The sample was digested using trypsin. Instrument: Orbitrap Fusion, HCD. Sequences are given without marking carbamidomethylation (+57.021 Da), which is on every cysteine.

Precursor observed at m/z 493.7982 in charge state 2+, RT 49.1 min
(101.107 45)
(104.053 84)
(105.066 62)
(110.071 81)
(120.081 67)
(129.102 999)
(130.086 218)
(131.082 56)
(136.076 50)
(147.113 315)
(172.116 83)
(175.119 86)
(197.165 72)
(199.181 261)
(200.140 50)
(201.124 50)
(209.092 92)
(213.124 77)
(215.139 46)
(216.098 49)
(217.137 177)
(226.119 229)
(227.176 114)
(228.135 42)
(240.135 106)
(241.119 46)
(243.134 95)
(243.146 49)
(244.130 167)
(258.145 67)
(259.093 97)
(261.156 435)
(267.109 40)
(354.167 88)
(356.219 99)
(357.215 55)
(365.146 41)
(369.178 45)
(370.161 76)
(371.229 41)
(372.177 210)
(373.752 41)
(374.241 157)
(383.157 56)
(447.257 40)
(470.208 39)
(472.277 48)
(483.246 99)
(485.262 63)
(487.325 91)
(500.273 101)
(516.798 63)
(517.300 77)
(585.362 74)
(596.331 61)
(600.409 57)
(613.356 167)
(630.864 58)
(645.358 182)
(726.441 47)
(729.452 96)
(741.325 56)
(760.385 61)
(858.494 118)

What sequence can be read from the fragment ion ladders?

The precursor ion at m/z 493.7982 carries charge 2+, so its neutral mass is 985.582 Da.

y series (read from the C-terminus; start 19.018, water plus a proton):
y1 147.113: +128.095 = K
y2 261.156: +114.043 = N
y3 374.241: +113.085 = L/I
y4 487.325: +113.084 = L/I
y5 600.409: +113.084 = L/I
y6 729.452: +129.043 = E
y7 858.494: +129.042 = E
Between the last y ion and the whole peptide (MH+): 128.10 = K

Here is the b series, read from the N-terminus and starting from a proton (1.007):
b2 258.145: +257.138 = possibly E + K, or R + T (order not shown)
b4 500.273: +242.128 = possibly E + L/I, or K + N (order not shown)
b5 613.356: +113.083 = L/I
b6 726.441: +113.085 = L/I
Delta mass, final b ion to full peptide (MH+ minus water): 242.14 = possibly E + L/I, or K + N (order not shown)

The spectrum matches KEELLLNK, whose calculated mass is 985.581 Da. These steps cannot tell L from I.

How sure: probable, 95%
Peaks accounted for: a1 101.11, y1-H2O 129.10, y1-NH3 130.09, y1 147.11, b2-H2O 240.14, b2-NH3 241.12, y2-H2O 243.15, y2-NH3 244.13, b2 258.15, y2 261.16, int. EEL-H2O 354.17, int. ELL 356.22, y3-NH3 357.22, b3-H2O 369.18, b3-NH3 370.16, int. EEL 372.18, y3 374.24, a4 472.28, b4-NH3 483.25, int. EELL 485.26, y4 487.33, b4 500.27, a5 585.36, b5-NH3 596.33, y5 600.41, b5 613.36, b6 726.44, y6 729.45, y7 858.49